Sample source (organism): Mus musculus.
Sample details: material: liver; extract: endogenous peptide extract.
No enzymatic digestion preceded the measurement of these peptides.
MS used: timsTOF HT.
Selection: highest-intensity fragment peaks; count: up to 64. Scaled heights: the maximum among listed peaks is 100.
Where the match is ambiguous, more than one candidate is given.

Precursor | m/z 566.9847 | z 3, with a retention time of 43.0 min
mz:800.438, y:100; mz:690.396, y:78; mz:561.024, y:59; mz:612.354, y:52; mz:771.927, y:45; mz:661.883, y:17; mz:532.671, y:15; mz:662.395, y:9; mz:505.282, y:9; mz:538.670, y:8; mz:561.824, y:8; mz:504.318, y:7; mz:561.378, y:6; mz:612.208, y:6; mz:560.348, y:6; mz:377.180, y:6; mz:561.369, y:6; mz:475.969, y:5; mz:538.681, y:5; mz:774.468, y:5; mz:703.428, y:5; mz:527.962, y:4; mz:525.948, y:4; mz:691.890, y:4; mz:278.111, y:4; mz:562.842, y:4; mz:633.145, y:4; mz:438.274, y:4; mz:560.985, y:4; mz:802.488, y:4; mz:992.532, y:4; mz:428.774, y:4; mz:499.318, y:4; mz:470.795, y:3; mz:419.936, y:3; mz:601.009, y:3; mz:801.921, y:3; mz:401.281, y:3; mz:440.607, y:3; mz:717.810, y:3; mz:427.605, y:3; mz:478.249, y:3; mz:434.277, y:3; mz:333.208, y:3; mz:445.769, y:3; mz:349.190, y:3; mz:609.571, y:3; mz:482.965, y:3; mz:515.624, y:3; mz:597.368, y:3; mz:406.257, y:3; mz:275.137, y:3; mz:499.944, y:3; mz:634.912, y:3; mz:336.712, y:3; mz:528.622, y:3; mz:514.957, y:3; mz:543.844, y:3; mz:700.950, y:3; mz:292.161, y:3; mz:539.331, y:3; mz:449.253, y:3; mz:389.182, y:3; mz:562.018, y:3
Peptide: VGYGVTLSMAYRLLR - very strong, 99%
Modified residues: none
Chemical formula: C77H127N21O20S
Monoisotopic mass: 1697.9287 Da
Precursor mass error: +2.1 ppm
Share of listed intensity explained: 57%
Backbone bonds with an ion: 8 of 14
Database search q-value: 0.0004
Source protein: Microsomal glutathione S-transferase 1 (Mgst1, Q91VS7)
Position in protein: 136-150
Fragment matches:
- internal GYG, 278.111
- a3, 292.161
- b4, 377.180
- y3, 401.281
- y8++, 505.282
- precursor-H2O+++, 560.985
- y9++, 561.824
- y10++, 612.354
- y11++, 661.883
- y12++, 690.396
- y5-NH3, 703.428
- y13++, 771.927
- y6-NH3, 774.468
- y14++, 800.438
- y8-NH3, 992.532